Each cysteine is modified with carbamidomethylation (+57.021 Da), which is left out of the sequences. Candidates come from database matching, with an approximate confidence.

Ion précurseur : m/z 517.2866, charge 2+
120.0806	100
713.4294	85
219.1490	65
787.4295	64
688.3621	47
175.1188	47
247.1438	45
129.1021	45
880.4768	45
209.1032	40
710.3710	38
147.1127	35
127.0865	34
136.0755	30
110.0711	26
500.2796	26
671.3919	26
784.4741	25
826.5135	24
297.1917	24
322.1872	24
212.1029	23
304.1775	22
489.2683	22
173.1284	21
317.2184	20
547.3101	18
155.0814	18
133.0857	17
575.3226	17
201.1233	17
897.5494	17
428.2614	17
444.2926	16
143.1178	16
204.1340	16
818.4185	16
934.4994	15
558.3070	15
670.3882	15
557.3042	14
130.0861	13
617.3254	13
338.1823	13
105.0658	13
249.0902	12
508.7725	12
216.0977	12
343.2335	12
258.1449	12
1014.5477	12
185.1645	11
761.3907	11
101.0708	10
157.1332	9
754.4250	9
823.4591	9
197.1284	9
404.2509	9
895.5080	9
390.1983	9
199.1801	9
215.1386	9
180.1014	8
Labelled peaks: 147.11: y1 +K; 390.20: y4 +GDA; 617.33: y6 +NI; 688.36: y7 +A; 787.43: y8 +V; 934.50: y9 +F; 247.14: b2 +VF; 129.10: y1-H2O; 130.09: y1-NH3; 201.12: y2-NH3; 219.15: a2; 508.77: prec-NH3++; 120.08: Imm-F
Candidates:
  VFVANIGDAK	99%
Formula: C47H76N12O14
Calculated monoisotopic mass: 1032.5604 Da
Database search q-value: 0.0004

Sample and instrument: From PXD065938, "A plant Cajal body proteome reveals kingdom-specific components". The sample is from Nicotiana benthamiana. Sample details: material: leaf nuclear fractions and isolated Cajal bodies; extract: fluorescence-activated sorted nuclei and particles, crosslink reversed; method: label-free, Orbitrap Exploris 480, top20 HCD; pooled peak list. Cleaved with trypsin. Fragments with a clear isotope pattern were recalculated as singly charged ions.